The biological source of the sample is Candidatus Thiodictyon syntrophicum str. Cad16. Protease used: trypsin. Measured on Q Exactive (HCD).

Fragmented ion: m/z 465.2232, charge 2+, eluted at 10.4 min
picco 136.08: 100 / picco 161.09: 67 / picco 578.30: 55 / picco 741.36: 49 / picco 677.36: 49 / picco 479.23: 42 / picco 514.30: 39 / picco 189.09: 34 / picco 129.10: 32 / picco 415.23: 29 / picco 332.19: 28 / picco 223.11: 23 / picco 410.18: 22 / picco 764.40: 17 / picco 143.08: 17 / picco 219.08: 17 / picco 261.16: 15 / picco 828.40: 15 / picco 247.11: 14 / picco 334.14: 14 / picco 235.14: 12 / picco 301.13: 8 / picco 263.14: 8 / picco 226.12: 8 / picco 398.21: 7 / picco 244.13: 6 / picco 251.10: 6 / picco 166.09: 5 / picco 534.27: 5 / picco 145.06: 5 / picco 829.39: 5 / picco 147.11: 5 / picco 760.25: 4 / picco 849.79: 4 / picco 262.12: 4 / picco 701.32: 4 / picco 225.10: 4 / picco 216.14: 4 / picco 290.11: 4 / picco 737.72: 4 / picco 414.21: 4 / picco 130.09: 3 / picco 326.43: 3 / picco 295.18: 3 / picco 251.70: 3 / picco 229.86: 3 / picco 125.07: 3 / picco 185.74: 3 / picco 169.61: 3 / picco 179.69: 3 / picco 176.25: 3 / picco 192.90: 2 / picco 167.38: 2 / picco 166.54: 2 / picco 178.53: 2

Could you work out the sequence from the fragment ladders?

The precursor has m/z 465.2232 and charge 2+, which gives a neutral mass of 928.432 Da.

The y ladder begins at 19.018 (water plus a proton) and is read from the C-terminus:
y1 147.11: +128.09 = K
y2 261.16: +114.05 = N
y3 332.19: +71.03 = A
y4 479.23: +147.04 = M(+15.99)
y5 578.30: +99.07 = V
y6 741.36: +163.06 = Y
y7 828.40: +87.04 = S
End of the y ladder to MH+: 101.04 = T

Calculated mass 928.432 Da; matched peptide TSYVM[Oxidation]ANK.

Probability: 99%
Fragment assignments: 147.11 -> y1; 261.16 -> y2; 332.19 -> y3; 479.23 -> y4; 578.30 -> y5; 741.36 -> y6; 828.40 -> y7; 189.09 -> b2; 129.10 -> y1-H2O; 130.09 -> y1-NH3; 244.13 -> y2-NH3; 415.23 -> y4-CH4SO; 514.30 -> y5-CH4SO; 677.36 -> y6-CH4SO; 764.40 -> y7-CH4SO; 334.14 -> b3-H2O; 161.09 -> a2; 219.08 -> internal-M[Oxidation]A; 223.11 -> internal-SY-CO; 235.14 -> internal-YV-CO; 247.11 -> internal-VM[Oxidation]; 251.10 -> internal-SY; 263.14 -> internal-YV; 410.18 -> internal-YVM[Oxidation]; 136.08 -> Imm-Y